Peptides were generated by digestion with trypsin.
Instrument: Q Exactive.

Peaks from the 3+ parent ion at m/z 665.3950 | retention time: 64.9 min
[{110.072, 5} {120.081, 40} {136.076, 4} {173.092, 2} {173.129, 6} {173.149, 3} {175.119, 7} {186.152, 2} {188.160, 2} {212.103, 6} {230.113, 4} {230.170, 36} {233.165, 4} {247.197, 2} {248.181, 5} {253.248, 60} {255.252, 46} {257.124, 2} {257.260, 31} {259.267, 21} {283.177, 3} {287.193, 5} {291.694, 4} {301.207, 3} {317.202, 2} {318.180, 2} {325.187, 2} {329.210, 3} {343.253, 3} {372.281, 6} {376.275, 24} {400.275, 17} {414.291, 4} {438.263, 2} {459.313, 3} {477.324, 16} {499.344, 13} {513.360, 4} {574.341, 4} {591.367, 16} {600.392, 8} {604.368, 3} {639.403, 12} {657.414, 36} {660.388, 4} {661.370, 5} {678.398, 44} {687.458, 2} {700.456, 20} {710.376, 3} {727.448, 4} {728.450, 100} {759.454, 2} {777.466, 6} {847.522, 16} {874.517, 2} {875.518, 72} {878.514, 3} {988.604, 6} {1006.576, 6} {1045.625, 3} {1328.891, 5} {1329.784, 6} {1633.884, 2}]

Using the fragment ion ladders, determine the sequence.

The precursor ion at m/z 665.3950 carries charge 3+, so its neutral mass is 1993.163 Da.

From a start of water plus a proton (19.018), the y ions read from the C-terminal end:
y1 376.275: +357.257 = K(+229.16)
y2 477.324: +101.049 = T
y3 591.367: +114.043 = N
y4 678.398: +87.031 = S
y5 777.466: +99.068 = V
y6 878.514: +101.048 = T
y ion 1006.576: +128.062 = possibly Q, or A + G (order not shown)
From the last y ion to the intact peptide (MH+): 987.59 = a gap, not read here

b series, reading in from the N-terminus, initial value a proton (1.007):
b1 287.193: +286.186 = G with the terminal +229.16
b2 400.275: +113.082 = L/I
b3 499.344: +99.069 = V
b4 600.392: +101.048 = T
b5 657.414: +57.022 = G
b6 728.450: +71.036 = A
b7 875.518: +147.068 = F
b8 988.604: +113.086 = L/I
b9 1045.625: +57.021 = G

The complement of y 878.514 lies 71.04 from b 1045.625: A

We match the spectrum to [TMT6plex]-GIVTGAFIGATVSNTK[TMT6plex], calculated mass 1993.161 Da. The ladders do not distinguish L from I.

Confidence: near certain
Peak annotations: immonium F = 120.081, AT internal = 173.092, TGA-H2O internal = 212.103, TGA internal = 230.113, tag ion = 230.170, b1 = 287.193, FIG internal = 318.180, a2 = 372.281, y1 = 376.275, b2 = 400.275, y2-H2O = 459.313, y2 = 477.324, b3 = 499.344, y3-NH3 = 574.341, y3 = 591.367, b4 = 600.392, b5-H2O = 639.403, b5 = 657.414, y4-H2O = 660.388, y4-NH3 = 661.370, y4 = 678.398, a6 = 700.456, b6 = 728.450, y5-H2O = 759.454, y5 = 777.466, a7 = 847.522, b7 = 875.518, y6 = 878.514, b8 = 988.604, y8 = 1006.576, b9 = 1045.625